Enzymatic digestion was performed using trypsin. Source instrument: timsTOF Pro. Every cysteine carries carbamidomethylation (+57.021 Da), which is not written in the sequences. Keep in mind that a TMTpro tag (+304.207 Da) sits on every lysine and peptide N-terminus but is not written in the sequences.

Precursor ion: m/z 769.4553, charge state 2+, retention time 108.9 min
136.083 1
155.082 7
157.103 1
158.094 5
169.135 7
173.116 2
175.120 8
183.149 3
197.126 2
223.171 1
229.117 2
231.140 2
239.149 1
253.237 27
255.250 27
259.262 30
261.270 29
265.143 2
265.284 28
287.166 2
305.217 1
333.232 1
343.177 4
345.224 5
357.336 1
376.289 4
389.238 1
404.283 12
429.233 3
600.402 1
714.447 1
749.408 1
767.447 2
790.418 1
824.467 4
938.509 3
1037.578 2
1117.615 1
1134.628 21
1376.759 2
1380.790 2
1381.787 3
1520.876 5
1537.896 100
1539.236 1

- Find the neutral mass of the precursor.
  (m/z − 1.00728) × 2 = 1536.896 Da.

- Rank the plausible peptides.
  VPVNGPPIDIGR
Certainty: confident, 99%
Lower-ranked matches: none

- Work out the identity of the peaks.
  158.094 = y1-NH3; 175.120 = y1; 305.217 = whole tag; 345.224 = y3; 376.289 = a1; 404.283 = b1; 600.402 = b3; 714.447 = b4; 767.447 = y7; 824.467 = y8; 938.509 = y9; 1037.578 = y10; 1117.615 = y11-NH3; 1134.628 = y11; 1537.896 = precursor

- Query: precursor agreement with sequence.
  Expected m/z 769.4547; deviation +0.8 ppm.